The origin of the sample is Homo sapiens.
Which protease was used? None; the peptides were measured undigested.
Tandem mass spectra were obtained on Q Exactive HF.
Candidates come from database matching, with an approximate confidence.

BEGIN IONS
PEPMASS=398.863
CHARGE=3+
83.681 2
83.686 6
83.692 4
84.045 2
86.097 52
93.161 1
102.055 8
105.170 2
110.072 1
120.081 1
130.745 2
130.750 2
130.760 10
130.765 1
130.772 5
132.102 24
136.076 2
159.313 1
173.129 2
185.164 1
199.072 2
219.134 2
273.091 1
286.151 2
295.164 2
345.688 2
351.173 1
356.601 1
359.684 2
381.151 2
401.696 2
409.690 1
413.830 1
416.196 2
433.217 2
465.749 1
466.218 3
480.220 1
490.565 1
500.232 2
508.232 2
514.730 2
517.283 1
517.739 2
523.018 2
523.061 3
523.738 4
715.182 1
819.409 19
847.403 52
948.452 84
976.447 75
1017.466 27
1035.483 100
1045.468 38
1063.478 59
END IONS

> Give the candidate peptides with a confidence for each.
REFREEESL
Confidence: high, 99%

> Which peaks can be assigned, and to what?
84.045 imm. E-18 | 86.097 imm. L/I | 102.055 imm. E | 120.081 imm. F | 132.102 y1 | 219.134 y2 | 286.151 b2 | 295.164 b4^2 | 351.173 b5-17^2 | 359.684 b5^2 | 416.196 b3-17 | 433.217 b3 | 480.220 b7-17^2 | 819.409 a6 | 847.403 b6 | 948.452 a7 | 976.447 b7 | 1035.483 a8 | 1045.468 b8-18 | 1063.478 b8

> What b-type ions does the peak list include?
b2, b3, b4, b5, b6, b7 and b8.